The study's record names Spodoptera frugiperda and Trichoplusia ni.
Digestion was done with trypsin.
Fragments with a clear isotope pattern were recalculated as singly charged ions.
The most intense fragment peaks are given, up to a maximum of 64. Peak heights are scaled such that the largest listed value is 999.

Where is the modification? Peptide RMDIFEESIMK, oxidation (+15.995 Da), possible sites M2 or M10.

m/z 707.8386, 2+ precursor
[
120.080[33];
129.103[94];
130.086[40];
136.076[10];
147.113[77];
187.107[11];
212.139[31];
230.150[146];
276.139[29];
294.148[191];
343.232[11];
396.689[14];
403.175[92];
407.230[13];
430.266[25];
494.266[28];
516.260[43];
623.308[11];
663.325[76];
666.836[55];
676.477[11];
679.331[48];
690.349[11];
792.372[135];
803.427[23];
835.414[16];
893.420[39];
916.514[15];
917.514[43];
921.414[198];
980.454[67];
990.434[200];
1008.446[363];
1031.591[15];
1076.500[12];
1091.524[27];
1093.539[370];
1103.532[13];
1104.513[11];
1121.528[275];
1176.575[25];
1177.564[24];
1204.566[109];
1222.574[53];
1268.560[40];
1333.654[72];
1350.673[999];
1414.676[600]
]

M10 bears the modification, and the peptide is RMDIFEESIM[+15.9949]K. Localization to M10 is in line with b7 at 921.414, b8 at 1008.446 and b9 at 1121.528; localization to M2 is not.

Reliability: 0.99
Assigned peaks: imm F at 120.080 | y1-18 at 129.103 | y1-17 at 130.086 | y1 at 147.113 | y2-64 at 230.150 | y2-18 at 276.139 | y2 at 294.148 | y3-64 at 343.232 | b6(2+) at 396.689 | b3 at 403.175 | y3 at 407.230 | y4-64 at 430.266 | y4 at 494.266 | b4 at 516.260 | y5 at 623.308 | b5 at 663.325 | b6 at 792.372 | y7-64 at 835.414 | a7 at 893.420 | b7 at 921.414 | a8 at 980.454 | b8-18 at 990.434 | b8 at 1008.446 | a9 at 1093.539 | b9-17 at 1104.513 | b9 at 1121.528 | b10-64 at 1204.566 | b10 at 1268.560 | precursor at 1414.676